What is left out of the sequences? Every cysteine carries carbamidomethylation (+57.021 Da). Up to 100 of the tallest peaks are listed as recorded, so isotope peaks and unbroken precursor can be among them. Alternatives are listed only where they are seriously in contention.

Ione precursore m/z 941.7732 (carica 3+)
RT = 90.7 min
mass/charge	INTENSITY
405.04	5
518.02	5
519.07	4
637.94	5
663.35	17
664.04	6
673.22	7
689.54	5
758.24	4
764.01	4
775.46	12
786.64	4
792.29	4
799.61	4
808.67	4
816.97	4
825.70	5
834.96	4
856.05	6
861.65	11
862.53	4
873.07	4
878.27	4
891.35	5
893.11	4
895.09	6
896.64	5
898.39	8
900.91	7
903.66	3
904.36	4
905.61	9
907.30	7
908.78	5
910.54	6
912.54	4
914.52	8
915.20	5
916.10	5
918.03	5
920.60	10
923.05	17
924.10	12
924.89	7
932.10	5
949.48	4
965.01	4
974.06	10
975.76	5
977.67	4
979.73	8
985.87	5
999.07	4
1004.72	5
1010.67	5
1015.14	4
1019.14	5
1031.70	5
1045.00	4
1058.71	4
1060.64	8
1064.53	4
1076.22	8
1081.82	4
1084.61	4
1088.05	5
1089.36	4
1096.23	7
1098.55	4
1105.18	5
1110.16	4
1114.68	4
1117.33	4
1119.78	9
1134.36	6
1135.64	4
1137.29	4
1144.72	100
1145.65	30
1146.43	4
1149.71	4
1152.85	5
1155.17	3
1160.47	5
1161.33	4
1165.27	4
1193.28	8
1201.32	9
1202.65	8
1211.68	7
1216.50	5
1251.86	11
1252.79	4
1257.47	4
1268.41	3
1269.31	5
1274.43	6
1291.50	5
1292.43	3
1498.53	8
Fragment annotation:
ion	m/z
y8	949.48
y9 +D	1064.53
y13++	775.46
y19++	1144.72
y20++ +L	1201.32
y21++ +T	1251.86
b18++	1119.78
Potential peptides:
1) CCTLPEDQ(+0.98)RLPCVEDYLSAILNR, about even, 50%
2) another sequence or form, about even, 50%

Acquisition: Proteins were digested with trypsin. Ions fragmented via CID. Low-resolution MS/MS; allow 0.5 m/z on fragment masses.